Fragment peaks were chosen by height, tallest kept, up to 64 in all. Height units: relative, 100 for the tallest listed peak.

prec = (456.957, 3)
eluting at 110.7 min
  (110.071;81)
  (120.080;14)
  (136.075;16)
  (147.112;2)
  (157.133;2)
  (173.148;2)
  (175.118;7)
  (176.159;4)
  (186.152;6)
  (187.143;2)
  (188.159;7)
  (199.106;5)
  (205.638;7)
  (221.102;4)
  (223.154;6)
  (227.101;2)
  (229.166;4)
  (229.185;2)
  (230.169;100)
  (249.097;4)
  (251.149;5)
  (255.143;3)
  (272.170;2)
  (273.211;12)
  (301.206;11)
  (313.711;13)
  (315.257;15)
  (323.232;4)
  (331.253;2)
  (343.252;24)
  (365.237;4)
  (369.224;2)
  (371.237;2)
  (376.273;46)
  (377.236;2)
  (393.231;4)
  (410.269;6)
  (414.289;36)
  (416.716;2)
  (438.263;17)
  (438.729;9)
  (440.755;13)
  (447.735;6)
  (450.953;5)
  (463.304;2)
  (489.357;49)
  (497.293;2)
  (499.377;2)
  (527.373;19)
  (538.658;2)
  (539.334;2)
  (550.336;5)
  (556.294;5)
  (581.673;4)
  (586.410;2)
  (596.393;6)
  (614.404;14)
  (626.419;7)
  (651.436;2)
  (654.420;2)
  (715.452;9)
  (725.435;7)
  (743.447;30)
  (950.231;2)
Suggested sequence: (tmt)-IALSEHLK(tmt)
Estimated probability: 99%
Other possibilities: none in contention
Mods: a TMT 6/10/11-plex tag on the N-terminus and a TMT 6/10/11-plex tag on K8 | Calculated monoisotopic mass: 1367.8542 Da | Intensity explained: 71% | Cleavages seen: 7 of 7 | Neutral mass: 1367.849 Da
Peaks accounted for:
  (110.071;81) immonium H
  (120.080;14) ?
  (136.075;16) ?
  (147.112;2) ?
  (157.133;2) ?
  (173.148;2) ?
  (175.118;7) ?
  (176.159;4) ?
  (186.152;6) ?
  (187.143;2) ?
  (188.159;7) ?
  (199.106;5) ?
  (205.638;7) ?
  (221.102;4) ?
  (223.154;6) int(HL-28)
  (227.101;2) ?
  (229.166;4) ?
  (229.185;2) ?
  (230.169;100) tag ion
  (249.097;4) ?
  (251.149;5) int(HL)
  (255.143;3) ?
  (272.170;2) ?
  (273.211;12) ?
  (301.206;11) ?
  (313.711;13) y3(2+)
  (315.257;15) a1
  (323.232;4) ?
  (331.253;2) ?
  (343.252;24) b1
  (365.237;4) ?
  (369.224;2) y4-18(2+)
  (371.237;2) ?
  (376.273;46) y1
  (377.236;2) ?
  (393.231;4) ?
  (410.269;6) ?
  (414.289;36) b2
  (416.716;2) ?
  (438.263;17) ?
  (438.729;9) ?
  (440.755;13) b6(2+)
  (447.735;6) ?
  (450.953;5) prec-18(3+)
  (463.304;2) ?
  (489.357;49) y2
  (497.293;2) b7(2+)
  (499.377;2) a3
  (527.373;19) b3
  (538.658;2) ?
  (539.334;2) ?
  (550.336;5) ?
  (556.294;5) ?
  (581.673;4) ?
  (586.410;2) a4
  (596.393;6) b4-18
  (614.404;14) b4
  (626.419;7) y3
  (651.436;2) ?
  (654.420;2) ?
  (715.452;9) a5
  (725.435;7) b5-18
  (743.447;30) b5
  (950.231;2) ?

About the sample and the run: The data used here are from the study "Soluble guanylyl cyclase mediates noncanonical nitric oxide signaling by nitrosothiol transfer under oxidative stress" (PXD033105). The study covers Mus musculus and Rattus norvegicus. Protease for the digest: trypsin. Spectra were acquired on Q Exactive HF.